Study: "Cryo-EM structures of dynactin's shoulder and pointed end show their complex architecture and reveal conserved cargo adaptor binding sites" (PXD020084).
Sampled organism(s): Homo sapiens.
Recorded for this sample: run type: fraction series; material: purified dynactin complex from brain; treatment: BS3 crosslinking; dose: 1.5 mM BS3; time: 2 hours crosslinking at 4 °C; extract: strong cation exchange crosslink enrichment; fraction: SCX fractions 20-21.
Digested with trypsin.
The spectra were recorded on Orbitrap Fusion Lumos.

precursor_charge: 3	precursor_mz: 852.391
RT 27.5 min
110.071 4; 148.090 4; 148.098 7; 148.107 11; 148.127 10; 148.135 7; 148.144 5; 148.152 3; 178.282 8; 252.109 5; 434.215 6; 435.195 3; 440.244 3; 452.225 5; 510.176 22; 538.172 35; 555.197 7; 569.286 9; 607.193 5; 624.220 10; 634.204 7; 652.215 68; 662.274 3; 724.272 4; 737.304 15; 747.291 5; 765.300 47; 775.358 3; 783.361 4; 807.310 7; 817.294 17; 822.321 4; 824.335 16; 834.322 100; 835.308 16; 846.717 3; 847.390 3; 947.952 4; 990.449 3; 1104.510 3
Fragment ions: y10(2+) (569.29), y14(2+) (783.36), y15(2+) (847.39), prec-NH3(3+) (846.72), b9 (990.45), b7 (775.36), b6 (662.27), y8(2+) (440.24)
Candidate: SRSESDLSQPESDEEGYALSGRR
ID confidence: 90%
PTMs: none
Formula: C102H163N33O44
Matched intensity: 6%
Bonds covered: 6 of 22
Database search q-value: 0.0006
Protein match: Probable E3 ubiquitin-protein ligase HERC1 (HERC1, Q15751)
Residues: 1510-1532
Organism: Homo sapiens
Observed mass: 2554.151 Da
Order not shown by the fragments: S1-D6, P10-D13, G16-R23